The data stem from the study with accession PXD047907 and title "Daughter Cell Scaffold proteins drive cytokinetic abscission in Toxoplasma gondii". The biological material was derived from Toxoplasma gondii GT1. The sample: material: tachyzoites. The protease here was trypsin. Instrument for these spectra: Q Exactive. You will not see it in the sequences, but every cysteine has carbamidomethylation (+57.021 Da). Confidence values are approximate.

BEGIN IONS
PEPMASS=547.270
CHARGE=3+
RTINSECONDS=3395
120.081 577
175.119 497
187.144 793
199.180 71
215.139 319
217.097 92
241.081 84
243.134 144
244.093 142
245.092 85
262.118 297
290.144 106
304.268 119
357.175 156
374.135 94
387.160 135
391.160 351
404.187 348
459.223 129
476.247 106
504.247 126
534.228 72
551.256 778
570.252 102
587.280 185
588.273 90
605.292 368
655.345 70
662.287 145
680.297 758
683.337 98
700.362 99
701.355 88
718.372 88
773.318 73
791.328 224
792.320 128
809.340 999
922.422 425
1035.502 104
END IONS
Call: TIFNELLEEFNDR (prob. 0.99)
PTMs: none
Molecular formula: C73H110N18O25
Source protein: Dynamin-related protein DRPB (TGGT1_321620, A0A125YT61)
Location: 409-421
Precursor neutral mass: 1638.788 Da
Assigned peaks:
ion	m/z
y1	175.12
y2	290.14
y3	404.19
y4	551.26
y5	680.30
y6	809.34
y7	922.42
y8	1035.50
b2	215.14
b4	476.25
b5	605.29
b6	718.37
y3-NH3	387.16
y4-NH3	534.23
y5-H2O	662.29
y6-H2O	791.33
y6-NH3	792.32
b4-NH3	459.22
b5-H2O	587.28
b6-H2O	700.36
b6-NH3	701.36
a2	187.14
internal-EL	243.13
internal-NE	244.09
internal-FN	262.12
internal-NEL	357.18
internal-FNE	391.16
internal-IFNE	504.25
imm(F)	120.08